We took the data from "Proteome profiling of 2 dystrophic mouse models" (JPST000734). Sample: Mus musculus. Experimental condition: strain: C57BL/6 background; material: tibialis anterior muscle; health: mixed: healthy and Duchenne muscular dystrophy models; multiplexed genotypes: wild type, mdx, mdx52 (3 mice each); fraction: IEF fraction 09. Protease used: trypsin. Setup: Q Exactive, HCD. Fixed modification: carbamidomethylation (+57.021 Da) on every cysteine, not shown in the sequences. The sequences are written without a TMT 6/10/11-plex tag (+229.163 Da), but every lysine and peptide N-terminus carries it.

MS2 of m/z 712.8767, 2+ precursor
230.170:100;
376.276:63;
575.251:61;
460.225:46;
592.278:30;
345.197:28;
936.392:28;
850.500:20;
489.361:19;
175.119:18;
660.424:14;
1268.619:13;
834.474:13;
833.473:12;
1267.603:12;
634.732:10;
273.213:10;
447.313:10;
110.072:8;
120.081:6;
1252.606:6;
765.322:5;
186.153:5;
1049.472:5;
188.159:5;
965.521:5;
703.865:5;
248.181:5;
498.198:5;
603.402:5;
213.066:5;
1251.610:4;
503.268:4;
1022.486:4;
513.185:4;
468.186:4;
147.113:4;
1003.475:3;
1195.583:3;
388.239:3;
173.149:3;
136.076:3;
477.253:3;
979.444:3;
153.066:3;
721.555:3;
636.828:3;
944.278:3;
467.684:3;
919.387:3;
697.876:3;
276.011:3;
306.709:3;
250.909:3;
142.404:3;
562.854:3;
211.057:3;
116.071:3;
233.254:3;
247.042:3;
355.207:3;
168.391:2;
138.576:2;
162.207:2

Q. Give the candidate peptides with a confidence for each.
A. DDDW[+3.9949]GNIK (high, 90%)

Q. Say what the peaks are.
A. whole tag (230.17), y1 (376.28), b3 (575.25), b2 (460.23), b1 (345.20), b6 (936.39), y5 (850.50), y2 (489.36), y4 (660.42), y5-NH3 M+1 (834.47), y5-NH3 (833.47), b4 (765.32), b7 (1049.47), y6 (965.52), parent-H2O++ (703.87), y3 (603.40)

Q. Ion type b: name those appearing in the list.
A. b1, b2, b3, b4, b6 and b7.

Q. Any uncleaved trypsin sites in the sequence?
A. None.